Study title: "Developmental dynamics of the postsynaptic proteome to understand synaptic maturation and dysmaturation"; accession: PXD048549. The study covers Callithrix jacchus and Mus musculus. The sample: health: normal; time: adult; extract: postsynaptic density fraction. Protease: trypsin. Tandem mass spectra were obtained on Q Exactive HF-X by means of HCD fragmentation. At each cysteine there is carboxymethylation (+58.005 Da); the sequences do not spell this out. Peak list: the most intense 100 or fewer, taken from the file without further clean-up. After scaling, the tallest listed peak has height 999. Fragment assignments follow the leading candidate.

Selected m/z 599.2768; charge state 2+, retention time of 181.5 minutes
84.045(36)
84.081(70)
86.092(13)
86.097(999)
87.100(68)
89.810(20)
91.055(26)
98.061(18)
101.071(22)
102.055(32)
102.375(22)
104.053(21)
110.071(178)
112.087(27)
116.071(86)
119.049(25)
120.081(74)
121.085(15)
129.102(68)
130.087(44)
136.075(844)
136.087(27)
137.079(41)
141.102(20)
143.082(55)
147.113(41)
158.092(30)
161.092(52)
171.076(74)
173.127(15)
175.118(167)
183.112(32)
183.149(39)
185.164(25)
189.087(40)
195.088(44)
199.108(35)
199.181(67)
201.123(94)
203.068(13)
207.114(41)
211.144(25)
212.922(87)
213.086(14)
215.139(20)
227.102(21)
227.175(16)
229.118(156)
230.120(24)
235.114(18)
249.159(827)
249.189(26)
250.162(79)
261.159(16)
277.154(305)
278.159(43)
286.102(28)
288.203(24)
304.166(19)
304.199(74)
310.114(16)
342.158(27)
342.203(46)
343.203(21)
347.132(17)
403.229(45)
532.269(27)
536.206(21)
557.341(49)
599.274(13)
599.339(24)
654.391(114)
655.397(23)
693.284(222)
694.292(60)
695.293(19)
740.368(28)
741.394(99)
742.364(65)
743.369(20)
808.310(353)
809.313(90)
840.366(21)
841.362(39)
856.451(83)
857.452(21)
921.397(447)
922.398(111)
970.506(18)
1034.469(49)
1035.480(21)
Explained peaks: 86.097: immonium L/I; 136.075: immonium Y; 249.159: a2; 921.397: y7; 808.310: y6; 277.154: b2; 693.284: y5; 175.118: y1; 922.398: y7 iso1; 809.313: y6 iso1; 250.162: a2 iso1; 87.100: immonium L/I iso1; 199.181: internal LI-CO; 694.292: y5 iso1; 403.229: y3; 278.159: b2 iso1; 137.079: immonium Y iso1; 84.045: immonium E-H2O; 102.055: immonium E; 158.092: y1-NH3; 112.087: immonium R-NH3; 532.269: y4; 695.293: y5 iso2; 227.175: internal LI; 599.274: precursor++
Sequence: YLIDCEVER (99%)
Modifications: only the fixed ones
Elemental formula: C51H80N12O19S
Mass error: +0.6 ppm
Explained intensity: 65%
Cleavages seen: 6 of 8
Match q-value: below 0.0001
Likely also present: LDIDSPPITAR (2+), giving 229.118: b2; 342.203: b3; 557.341: y5; 654.391: y6; 856.451: y8